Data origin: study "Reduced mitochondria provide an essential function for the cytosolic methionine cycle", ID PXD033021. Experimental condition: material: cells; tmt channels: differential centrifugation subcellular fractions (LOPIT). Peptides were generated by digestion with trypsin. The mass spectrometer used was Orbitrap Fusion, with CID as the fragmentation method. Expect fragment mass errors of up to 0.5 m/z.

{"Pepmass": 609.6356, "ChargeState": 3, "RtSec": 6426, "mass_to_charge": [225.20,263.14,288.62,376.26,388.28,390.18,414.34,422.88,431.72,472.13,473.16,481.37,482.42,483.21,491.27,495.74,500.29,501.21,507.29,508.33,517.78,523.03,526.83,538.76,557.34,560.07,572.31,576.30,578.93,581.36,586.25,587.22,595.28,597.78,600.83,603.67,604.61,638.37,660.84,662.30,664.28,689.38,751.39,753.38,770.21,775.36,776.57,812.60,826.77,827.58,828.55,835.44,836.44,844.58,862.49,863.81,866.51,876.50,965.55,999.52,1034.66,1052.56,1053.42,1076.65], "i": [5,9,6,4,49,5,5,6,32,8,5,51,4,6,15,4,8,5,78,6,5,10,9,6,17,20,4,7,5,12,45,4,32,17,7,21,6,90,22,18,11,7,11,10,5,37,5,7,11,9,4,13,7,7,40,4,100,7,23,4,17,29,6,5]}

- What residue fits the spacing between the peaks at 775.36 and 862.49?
  The gap is 87.13, which matches serine (S), residue mass 87.03.

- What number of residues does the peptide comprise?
  13 residues.

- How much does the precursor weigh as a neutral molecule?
  First m/z − 1.00728, then × 3: 1825.885 Da.

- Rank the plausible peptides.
  (tmt)-C(cam)TIFDVSHMGQFR, 99%

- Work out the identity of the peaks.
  [(866.51, "b5"), (638.37, "y5"), (507.29, "y4"), (481.37, "y8++"), (388.28, "y6++"), (586.25, "b3-H2O or b8-H2O++"), (862.49, "y7"), (775.36, "y6"), (431.72, "y7++"), (595.28, "b8++"), (1052.56, "b7"), (965.55, "b6"), (660.84, "b9++"), (491.27, "b2"), (751.39, "b4"), (826.77, "b12++"), (753.38, "b11++"), (526.83, "b7++"), (576.30, "a3"), (689.38, "b10++"), (1053.42, "b7 isotope"), (508.33, "y4 isotope"), (538.76, "y9++"), (483.21, "b6++"), (517.78, "b7-H2O++"), (1076.65, "y9"), (390.18, "b1")]

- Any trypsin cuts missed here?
  No site was missed.

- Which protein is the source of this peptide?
  Aminomethyltransferase (PAPYR_11848, A0ABQ8U2Y0), residues 116 to 128; the same sequence is also encoded elsewhere (other genes: 1).

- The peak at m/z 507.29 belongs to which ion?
  m/z: 507.29 | Ion: y4 | Description: the last 4 residues (GQFR), charge 1+

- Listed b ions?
  b1, b2, b4, b5, b6, b7, b8, b9, b10, b11 and b12.